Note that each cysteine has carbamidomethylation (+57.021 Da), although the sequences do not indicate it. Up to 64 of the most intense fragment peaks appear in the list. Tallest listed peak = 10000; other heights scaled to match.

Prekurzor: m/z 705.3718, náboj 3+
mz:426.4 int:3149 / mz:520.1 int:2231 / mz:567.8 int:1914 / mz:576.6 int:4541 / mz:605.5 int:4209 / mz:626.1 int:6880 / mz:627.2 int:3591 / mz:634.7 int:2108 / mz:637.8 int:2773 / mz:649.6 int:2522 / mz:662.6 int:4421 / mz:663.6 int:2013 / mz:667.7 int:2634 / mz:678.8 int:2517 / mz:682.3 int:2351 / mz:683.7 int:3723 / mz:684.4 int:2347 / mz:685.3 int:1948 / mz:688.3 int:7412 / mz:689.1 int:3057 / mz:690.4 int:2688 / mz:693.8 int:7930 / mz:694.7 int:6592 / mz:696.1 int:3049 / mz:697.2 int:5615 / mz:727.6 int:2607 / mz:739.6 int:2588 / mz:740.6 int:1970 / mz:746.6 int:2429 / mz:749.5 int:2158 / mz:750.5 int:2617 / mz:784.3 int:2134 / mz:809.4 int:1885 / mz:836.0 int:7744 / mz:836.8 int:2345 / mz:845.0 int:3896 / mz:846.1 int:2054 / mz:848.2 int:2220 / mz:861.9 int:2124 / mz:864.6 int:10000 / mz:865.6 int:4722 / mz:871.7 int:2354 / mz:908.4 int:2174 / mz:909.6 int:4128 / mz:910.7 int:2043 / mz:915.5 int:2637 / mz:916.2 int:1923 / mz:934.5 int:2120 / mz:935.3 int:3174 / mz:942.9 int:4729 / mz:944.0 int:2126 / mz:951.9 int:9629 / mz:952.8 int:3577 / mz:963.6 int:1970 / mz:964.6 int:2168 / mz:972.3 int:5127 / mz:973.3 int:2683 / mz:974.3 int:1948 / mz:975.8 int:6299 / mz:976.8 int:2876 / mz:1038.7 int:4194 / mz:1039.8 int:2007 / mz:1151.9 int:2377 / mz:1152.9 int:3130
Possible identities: {"IVSPNEVAVELVDSGGSQSVK": "near certain"}
PTMs: none
Calculated mass: 2113.0903 Da
Mass error: +1.6 ppm
Share of listed intensity explained: 41%
Protein match: Dihydrolipoyl dehydrogenase (SELMODRAFT_270051, D8TCV6)
Taxon: Selaginella moellendorffii
Observed mass: 2113.094 Da
Order not fixed by the main ion series: I1-V2, P4-V7, A8-V9, S17-S19, V20-K21
Labelled peaks:
b10^2+ 520.1
b11^2+ 576.6
y6 605.5
b12^2+ 626.1
y7 662.6
y7 iso1 663.6
b13^2+ 683.7
b7 739.6
b15-H2O^2+ 746.6
y8 749.5
b16^2+ 784.3
y9 864.6
y9 iso1 865.6
y18^2+ 908.4
b9 909.6
b9 iso1 910.7
b19^2+ 935.3
y19^2+ 951.9
y10 963.6
b20-H2O^2+ 975.8
b10 1038.7
b10 iso1 1039.8
b11 1151.9

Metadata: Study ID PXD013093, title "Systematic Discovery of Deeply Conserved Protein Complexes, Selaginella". Organism(s): Selaginella moellendorffii. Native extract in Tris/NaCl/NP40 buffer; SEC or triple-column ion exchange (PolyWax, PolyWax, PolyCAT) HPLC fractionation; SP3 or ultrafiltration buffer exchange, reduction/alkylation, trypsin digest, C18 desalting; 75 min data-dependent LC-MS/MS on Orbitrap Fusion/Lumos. Conditions of this sample: run type: fraction series; material: green tissue; extract: native protein extract, size exclusion chromatography; fraction: SEC fraction 30. Enzymatic digestion was performed using trypsin. Instrument used: Orbitrap Fusion Lumos. Low-resolution MS/MS; allow 0.5 m/z on fragment masses.